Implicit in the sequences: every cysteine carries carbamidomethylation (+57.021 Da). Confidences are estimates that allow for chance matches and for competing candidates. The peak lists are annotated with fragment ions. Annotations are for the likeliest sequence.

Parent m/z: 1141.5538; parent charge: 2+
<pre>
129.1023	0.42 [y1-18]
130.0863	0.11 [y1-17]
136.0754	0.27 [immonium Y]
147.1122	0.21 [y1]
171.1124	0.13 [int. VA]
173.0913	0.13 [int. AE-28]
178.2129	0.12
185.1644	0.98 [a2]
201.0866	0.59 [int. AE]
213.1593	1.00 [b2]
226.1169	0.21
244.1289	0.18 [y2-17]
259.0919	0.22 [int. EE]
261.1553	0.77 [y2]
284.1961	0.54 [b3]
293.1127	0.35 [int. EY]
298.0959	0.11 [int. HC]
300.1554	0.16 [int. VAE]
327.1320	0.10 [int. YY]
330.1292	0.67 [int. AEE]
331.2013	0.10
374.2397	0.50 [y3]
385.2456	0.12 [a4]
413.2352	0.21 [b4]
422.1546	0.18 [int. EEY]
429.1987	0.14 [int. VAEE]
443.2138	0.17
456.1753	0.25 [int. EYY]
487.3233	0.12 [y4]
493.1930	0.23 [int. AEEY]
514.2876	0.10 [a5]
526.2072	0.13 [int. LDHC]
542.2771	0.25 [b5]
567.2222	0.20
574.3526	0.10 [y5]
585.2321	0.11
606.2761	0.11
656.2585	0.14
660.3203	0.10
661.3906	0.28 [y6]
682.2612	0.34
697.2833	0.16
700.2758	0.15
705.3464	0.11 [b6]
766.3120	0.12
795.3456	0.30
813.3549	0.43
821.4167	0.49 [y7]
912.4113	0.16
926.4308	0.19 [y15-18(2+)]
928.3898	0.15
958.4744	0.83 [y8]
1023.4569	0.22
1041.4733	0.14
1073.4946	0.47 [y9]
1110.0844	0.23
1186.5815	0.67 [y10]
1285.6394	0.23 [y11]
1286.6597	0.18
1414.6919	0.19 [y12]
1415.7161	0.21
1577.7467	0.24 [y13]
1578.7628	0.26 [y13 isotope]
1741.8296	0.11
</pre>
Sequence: LVAEEYYEVLDHCSSILNK
Conf.: 99%
Modifications: only the fixed ones
Formula: C101H156N24O34S
Theoretical neutral mass: 2281.0936 Da
Mass error: -0.3 ppm
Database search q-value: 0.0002
Precursor neutral mass: 2281.093 Da
Stretches of unproven order: L1-V2

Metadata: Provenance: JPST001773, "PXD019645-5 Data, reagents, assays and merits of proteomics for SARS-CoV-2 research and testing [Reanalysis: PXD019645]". Proteolytic enzyme: trypsin. Instrument: Orbitrap Fusion Lumos.